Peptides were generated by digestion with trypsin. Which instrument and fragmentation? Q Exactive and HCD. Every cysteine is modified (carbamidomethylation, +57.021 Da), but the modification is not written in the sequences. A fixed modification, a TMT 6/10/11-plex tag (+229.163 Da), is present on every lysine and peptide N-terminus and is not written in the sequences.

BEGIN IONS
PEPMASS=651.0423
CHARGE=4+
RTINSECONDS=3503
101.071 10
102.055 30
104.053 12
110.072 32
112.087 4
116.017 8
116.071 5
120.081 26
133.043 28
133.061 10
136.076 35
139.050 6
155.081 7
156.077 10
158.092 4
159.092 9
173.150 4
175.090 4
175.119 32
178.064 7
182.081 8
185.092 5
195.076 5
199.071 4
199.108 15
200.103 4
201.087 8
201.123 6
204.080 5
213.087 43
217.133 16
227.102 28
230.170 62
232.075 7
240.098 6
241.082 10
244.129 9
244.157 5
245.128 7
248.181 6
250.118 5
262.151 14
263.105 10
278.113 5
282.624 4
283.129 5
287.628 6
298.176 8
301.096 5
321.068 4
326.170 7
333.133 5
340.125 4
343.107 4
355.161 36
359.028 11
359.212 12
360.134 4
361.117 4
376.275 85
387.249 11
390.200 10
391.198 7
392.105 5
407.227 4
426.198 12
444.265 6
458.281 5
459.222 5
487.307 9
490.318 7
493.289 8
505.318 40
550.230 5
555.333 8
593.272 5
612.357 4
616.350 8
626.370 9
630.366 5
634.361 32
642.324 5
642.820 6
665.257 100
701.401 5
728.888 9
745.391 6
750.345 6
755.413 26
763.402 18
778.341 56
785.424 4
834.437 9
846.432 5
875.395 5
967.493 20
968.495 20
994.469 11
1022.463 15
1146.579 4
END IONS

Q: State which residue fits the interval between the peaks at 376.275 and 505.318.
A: Delta = 129.043; match: glutamate (E) (residue mass 129.043).

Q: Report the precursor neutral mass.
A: Evaluating 4 × (m/z − 1.00728) gives 2600.140 Da.

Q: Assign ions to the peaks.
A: 376.28 [y1 +K], 505.32 [y2 +E], 634.36 [y3 +E], 763.40 [y4 +E], 834.44 [y5 +A], 994.47 [y6 +C], 390.20 [b1 +C], 550.23 [b2 +C], 665.26 [b3 +D], 778.34 [b4 +L], 875.40 [b5 +P], 1022.46 [b6 +F], 487.31 [y2-H2O], 244.16 [y2-H2O²⁺], 616.35 [y3-H2O], 745.39 [y4-H2O], 750.35 [a4], 326.17 [internal DLP], 343.11 [internal CAE-H2O], 355.16 [internal PEQ], 360.13 [internal QAC], 361.12 [internal CAE], 392.11 [internal ACC], 426.20 [internal PEQA], 101.07 [immonium Q], 102.06 [immonium E], 120.08 [immonium F], 133.04 [immonium C(cam)], 230.17 [intact tag]

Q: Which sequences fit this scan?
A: CCDLPFPEQACCAEEEK
Probability: 99%